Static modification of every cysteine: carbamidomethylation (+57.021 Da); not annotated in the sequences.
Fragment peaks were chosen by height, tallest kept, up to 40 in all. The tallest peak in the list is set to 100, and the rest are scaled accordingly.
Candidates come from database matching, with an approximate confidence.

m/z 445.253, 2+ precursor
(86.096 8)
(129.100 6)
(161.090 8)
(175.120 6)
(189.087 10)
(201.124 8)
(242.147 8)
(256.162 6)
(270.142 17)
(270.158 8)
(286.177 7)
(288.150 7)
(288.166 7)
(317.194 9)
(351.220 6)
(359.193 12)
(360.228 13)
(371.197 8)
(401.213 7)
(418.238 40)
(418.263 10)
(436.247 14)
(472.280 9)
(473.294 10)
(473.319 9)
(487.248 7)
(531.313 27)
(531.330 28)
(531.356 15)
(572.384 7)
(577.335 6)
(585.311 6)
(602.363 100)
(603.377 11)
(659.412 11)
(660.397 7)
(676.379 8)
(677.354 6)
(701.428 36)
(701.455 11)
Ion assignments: {"86.096": "immonium L/I", "161.090": "a2", "175.120": "y1", "189.087": "b2", "201.124": "TV internal", "270.142": "b3-H2O", "286.177": "ALT internal", "288.150": "b3", "317.194": "y3", "351.220": "y7++", "359.193": "b4", "401.213": "y4-NH3", "418.238": "y4", "436.247": "precursor-H2O++", "472.280": "b5", "531.330": "y5", "602.363": "y6", "701.428": "y7"}
Peptide call: STVALTAAR [high]
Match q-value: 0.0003
Protein match: RNA cytidine acetyltransferase (NAT10, Q9H0A0)
Position in protein: 278-286
Protein's organism: Homo sapiens
Stretches of unproven order: S1-T2

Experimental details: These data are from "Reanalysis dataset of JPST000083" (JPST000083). The origin of the sample is Homo sapiens. Recorded for this sample: strain: 414C2 induced pluripotent stem cell line; material: cells. Cleaved with trypsin. The data come from TripleTOF 5600.